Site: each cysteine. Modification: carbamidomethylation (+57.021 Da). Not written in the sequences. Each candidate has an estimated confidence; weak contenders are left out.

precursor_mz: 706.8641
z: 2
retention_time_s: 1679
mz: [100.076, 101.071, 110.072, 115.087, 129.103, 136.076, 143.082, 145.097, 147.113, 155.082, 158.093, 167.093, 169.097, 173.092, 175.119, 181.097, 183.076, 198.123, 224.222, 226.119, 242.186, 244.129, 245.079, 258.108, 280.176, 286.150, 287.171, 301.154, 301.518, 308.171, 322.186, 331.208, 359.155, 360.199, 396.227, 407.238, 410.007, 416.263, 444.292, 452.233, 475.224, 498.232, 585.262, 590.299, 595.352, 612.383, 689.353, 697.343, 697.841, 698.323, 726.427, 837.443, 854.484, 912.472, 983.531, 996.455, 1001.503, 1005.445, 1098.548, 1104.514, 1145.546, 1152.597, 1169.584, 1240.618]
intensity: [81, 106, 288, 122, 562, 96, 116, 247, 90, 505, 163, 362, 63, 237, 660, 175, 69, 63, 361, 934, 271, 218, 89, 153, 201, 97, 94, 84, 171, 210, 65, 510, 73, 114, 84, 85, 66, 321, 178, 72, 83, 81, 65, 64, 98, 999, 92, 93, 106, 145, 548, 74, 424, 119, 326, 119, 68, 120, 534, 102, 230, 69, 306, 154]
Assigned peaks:
175.12 y1
331.21 y3
444.29 y4
612.38 y6
726.43 y7
854.48 y8
983.53 y9
1098.55 y10
1169.58 y11
1240.62 y12
173.09 b2
244.13 b3
158.09 y1-NH3
595.35 y6-NH3
837.44 y8-NH3
155.08 b2-H2O
226.12 b3-H2O
145.10 a2
115.09 internal-AA-CO
143.08 internal-AA
169.10 internal-PA
245.08 internal-DE
258.11 internal-EQ
359.16 internal-TAAD
396.23 internal-NPAL
101.07 imm. Q
Ranking:
1. ATAADEQNPALGVR 99%
Molecular formula: C58H97N19O22; Explained intensity: 59%; Cleavages seen: 10 of 13; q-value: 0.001; Residues whose order the peaks leave open: A1-T2, P9-A10, G12-V13

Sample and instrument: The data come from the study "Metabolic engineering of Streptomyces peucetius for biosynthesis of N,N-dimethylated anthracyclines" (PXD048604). Organism(s): Streptomyces peucetius subsp. caesius. The digest was prepared with trypsin. The spectra come from Q Exactive HF, and fragmentation was by HCD.